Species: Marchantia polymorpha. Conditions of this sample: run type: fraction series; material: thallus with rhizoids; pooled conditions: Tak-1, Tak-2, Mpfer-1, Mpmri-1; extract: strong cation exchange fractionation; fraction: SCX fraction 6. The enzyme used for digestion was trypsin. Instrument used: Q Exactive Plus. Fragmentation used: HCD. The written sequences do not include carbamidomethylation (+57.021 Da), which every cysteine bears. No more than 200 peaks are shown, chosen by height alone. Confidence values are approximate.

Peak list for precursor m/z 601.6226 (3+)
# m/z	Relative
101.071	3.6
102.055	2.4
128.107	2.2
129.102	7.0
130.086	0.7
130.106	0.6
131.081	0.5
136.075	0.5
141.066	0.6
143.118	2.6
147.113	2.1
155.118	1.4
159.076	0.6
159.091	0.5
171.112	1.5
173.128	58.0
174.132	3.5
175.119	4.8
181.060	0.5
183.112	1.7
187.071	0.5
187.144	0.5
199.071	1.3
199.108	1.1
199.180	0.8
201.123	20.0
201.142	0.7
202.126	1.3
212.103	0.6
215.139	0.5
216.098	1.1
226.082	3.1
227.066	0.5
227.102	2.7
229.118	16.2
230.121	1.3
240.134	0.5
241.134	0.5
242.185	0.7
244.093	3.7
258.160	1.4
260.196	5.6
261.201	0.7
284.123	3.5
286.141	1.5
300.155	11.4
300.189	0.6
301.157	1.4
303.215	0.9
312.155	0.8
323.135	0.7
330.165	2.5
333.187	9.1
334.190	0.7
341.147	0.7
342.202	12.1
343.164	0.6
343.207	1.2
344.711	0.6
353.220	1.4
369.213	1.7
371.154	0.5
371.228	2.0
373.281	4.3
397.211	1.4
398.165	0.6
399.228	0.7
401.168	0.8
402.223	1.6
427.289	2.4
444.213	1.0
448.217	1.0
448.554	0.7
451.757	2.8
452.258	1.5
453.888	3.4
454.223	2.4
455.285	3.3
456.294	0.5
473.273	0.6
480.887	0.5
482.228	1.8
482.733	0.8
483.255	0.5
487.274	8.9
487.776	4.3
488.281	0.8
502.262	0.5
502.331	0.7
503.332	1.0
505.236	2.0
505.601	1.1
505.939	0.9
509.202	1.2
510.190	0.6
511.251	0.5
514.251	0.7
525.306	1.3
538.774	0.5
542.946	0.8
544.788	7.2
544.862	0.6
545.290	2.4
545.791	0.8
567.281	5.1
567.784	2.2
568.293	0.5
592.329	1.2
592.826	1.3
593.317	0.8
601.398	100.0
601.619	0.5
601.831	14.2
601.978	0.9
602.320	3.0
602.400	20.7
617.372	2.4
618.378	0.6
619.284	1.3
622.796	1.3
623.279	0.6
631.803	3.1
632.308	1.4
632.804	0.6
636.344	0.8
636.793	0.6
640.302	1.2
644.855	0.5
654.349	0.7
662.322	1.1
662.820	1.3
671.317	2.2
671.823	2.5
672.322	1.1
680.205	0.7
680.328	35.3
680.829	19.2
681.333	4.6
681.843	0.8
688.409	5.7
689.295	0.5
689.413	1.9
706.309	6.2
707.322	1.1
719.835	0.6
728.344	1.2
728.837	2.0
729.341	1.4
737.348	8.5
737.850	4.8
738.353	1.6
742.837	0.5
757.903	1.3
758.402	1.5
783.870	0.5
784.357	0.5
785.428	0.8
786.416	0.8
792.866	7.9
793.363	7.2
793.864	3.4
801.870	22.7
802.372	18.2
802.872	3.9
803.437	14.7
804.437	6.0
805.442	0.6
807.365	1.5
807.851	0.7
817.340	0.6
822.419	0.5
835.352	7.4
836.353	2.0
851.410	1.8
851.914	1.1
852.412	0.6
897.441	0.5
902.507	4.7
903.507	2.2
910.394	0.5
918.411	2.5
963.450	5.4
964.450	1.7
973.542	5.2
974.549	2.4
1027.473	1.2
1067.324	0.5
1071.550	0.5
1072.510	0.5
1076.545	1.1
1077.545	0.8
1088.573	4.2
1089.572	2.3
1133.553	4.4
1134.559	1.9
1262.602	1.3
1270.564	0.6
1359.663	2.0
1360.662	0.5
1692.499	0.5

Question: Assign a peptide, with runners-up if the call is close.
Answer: TVENPEGLKESNGDGTR
Estimated probability: 0.99

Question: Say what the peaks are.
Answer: y1 175.119 | y3 333.187 | y4 448.217 | y5 505.236 | y6 619.284 | y7 706.309 | y8 835.352 | y9 963.450 | y9^2 482.228 | y10 1076.545 | y10^2 538.774 | y11 1133.553 | y11^2 567.281 | y12 1262.602 | y12^2 631.803 | y13 1359.663 | y13^2 680.328 | y14^2 737.348 | y15^2 801.870 | y16^2 851.410 | b2 201.123 | b3 330.165 | b4 444.213 | y2-H2O 258.160 | y4-NH3^2 216.098 | y8-H2O 817.340 | y12-H2O^2 622.796 | y13-H2O^2 671.317 | y13-NH3^2 671.823 | y14-H2O^2 728.344 | y14-NH3^2 728.837 | y15-H2O^2 792.866 | b2-H2O 183.112 | b3-H2O 312.155 | a2 173.128 | parent^3 601.619 | internal-GT-CO 131.081 | internal-GT-H2O 141.066 | internal-GL-CO 143.118 | internal-GT 159.076 | internal-GL 171.112 | internal-EG 187.071 | internal-PE-CO 199.108 | internal-NP 212.103 | internal-EN-H2O 226.082 | internal-PE 227.102 | internal-LK 242.185 | internal-EN 244.093 | internal-PEG 284.123 | internal-ENP-H2O 323.135 | internal-ENP 341.147 | internal-VEN 343.164 | internal-LKE-H2O 353.220 | internal-LKE 371.228 | internal-PEGL 397.211 | internal-NPEG 398.165 | internal-PEGLK 525.306 | internal-PEGLKE 654.349 | imm. E 102.055 | a2+i 174.132 | b2+i 202.126 | y3+i 334.190 | y9^2+i 482.733 | y11^2+i 567.784 | y12^2+i 632.308 | y12^2+2i 632.804 | y13-NH3^2+i 672.322 | y13^2+i 680.829 | y13^2+2i 681.333 | y14-NH3^2+i 729.341 | y14^2+i 737.850 | y14^2+2i 738.353 | y15-H2O^2+i 793.363 | y15-H2O^2+2i 793.864 | y15^2+i 802.372 | y15^2+2i 802.872 | y8+i 836.353 | y16^2+i 851.914 | y16^2+2i 852.412 | y9+i 964.450 | y10+i 1077.545 | y11+i 1134.559 | y13+i 1360.662
Probably co-isolated: IDAVDANTVKR [z=2] - b2 229.118 | b3 300.155 | y2 303.215 | y4 503.332 | b5 514.251 | y5 617.372 | y6 688.409 | y7 803.437 | y8 902.507 | y9 973.542 | y10 1088.573